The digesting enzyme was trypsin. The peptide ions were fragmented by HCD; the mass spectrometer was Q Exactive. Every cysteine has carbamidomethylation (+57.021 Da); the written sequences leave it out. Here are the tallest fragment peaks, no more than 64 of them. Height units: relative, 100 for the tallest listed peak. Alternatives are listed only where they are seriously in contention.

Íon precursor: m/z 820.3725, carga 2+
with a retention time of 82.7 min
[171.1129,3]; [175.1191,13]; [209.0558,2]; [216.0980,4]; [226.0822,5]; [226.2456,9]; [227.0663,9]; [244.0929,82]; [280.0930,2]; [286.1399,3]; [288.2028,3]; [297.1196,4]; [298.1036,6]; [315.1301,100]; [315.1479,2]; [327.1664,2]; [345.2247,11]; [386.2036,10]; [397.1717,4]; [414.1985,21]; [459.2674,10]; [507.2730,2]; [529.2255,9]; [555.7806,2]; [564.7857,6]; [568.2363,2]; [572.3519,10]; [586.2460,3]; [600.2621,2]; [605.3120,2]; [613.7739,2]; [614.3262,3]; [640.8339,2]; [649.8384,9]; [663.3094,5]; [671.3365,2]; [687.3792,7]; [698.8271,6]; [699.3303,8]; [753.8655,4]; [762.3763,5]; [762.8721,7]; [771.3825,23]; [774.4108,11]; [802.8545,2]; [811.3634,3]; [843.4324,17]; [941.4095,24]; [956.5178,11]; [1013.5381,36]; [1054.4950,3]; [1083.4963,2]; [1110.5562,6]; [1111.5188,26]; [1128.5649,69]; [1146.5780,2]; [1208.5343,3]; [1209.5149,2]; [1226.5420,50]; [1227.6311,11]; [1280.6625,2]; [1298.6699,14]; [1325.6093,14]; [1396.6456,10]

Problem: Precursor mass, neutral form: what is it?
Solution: (m/z − 1.00728) × 2 = 1638.730 Da.

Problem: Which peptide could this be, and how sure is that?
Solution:
#1 DQAVDGLS[Phospho]SDLNGIR | firm

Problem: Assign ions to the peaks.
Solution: 171.1129 (int(AV)); 175.1191 (y1); 216.0980 (a2); 226.0822 (b2-H2O); 227.0663 (b2-NH3); 244.0929 (b2); 286.1399 (int(AVD)); 288.2028 (y2); 297.1196 (b3-H2O); 298.1036 (b3-NH3); 315.1301 (b3); 345.2247 (y3); 386.2036 (a4); 397.1717 (b4-NH3); 414.1985 (b4); 459.2674 (y4); 507.2730 (y10-H3PO4++); 529.2255 (b5); 564.7857 (y11-H3PO4++); 568.2363 (b6-H2O); 572.3519 (y5); 586.2460 (b6); 613.7739 (y11++); 614.3262 (y12-H3PO4++); 649.8384 (y13-H3PO4++); 663.3094 (y12++); 671.3365 (a7); 687.3792 (y6); 698.8271 (y13++); 699.3303 (b7); 771.3825 (p-H3PO4++); 774.4108 (y7); 811.3634 (p-H2O++); 843.4324 (y8-H3PO4); 941.4095 (y8); 956.5178 (y9-H3PO4); 1013.5381 (y10-H3PO4); 1054.4950 (y9); 1083.4963 (b11-H3PO4); 1111.5188 (y10); 1128.5649 (y11-H3PO4); 1208.5343 (y11-H2O); 1209.5149 (y11-NH3); 1226.5420 (y11); 1227.6311 (y12-H3PO4); 1298.6699 (y13-H3PO4); 1325.6093 (y12); 1396.6456 (y13)

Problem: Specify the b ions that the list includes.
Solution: b2, b3, b4, b5, b6 and b7.

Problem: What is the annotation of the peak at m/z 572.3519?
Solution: m/z 572.3519 is due to y5, that is, the last 5 residues (LNGIR), charge 1+.

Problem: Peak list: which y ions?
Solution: y1, y2, y3, y4, y5, y6, y7, y8, y9, y10, y11, y12 and y13.

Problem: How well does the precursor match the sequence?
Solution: We calculate m/z 820.3698, so the error is +3.3 ppm.